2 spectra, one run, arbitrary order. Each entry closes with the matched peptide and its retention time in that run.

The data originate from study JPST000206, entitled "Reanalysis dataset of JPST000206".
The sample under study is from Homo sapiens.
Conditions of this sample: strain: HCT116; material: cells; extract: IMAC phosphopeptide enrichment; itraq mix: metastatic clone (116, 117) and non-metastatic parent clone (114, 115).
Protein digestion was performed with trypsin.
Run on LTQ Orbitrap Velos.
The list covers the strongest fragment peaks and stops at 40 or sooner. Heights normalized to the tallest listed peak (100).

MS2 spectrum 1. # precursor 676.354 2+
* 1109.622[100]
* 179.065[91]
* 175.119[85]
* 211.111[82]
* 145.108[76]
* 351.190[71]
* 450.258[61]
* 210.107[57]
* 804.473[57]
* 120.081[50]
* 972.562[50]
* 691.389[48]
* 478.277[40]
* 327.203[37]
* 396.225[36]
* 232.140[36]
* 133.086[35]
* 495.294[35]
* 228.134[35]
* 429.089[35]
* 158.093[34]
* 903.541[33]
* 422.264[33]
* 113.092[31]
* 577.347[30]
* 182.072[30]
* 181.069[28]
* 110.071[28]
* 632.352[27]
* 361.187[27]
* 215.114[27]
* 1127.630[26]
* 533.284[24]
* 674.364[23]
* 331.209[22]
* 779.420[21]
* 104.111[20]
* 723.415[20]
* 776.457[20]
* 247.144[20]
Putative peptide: [+144.1021]-HS[+79.9663]VINVFVGR
Match confidence: confident
Fragment matches: 110.071: H immonium; 120.081: F immonium; 145.108: intact tag; 158.093: y1-NH3; 175.119: y1; 215.114: y2-NH3; 228.134: internal IN; 232.140: y2; 247.144: internal VF; 327.203: internal VIN; 331.209: y3; 351.190: b2-H3PO4; 361.187: internal NVF; 450.258: b3-H3PO4; 478.277: y4; 577.347: y5; 674.364: y6-NH3; 691.389: y6; 776.457: b6-H3PO4; 804.473: y7; 903.541: y8; 972.562: y9-H3PO4
RT (min): 73.6

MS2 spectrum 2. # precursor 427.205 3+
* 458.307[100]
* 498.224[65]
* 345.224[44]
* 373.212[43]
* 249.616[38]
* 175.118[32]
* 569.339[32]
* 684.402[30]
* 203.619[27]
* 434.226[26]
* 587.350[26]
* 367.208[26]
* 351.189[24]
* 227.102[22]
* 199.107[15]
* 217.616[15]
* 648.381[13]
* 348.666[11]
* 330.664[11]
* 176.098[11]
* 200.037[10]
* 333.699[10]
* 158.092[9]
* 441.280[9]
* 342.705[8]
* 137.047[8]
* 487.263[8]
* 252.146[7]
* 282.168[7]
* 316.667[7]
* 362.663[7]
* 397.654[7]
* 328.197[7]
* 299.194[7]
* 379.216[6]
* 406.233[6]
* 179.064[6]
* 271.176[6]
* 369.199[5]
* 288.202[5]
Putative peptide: [+144.1021]-HS[+79.9663]M[+15.9949]PELGLR
Match confidence: confident
Fragment matches: 158.092: y1-NH3; 175.118: y1; 176.098: b2-H3PO4++; 199.107: internal PE-CO; 227.102: internal PE; 249.616: b3-H3PO4++; 271.176: y2-NH3; 282.168: b1; 288.202: y2; 328.197: y3-NH3; 333.699: y6-H2O++; 342.705: y6++; 345.224: y3; 351.189: b2-H3PO4; 362.663: b5-H3PO4++; 441.280: y4-NH3; 458.307: y4; 498.224: b3-H3PO4; 569.339: y5-H2O; 587.350: y5; 684.402: y6
RT (min): 35.2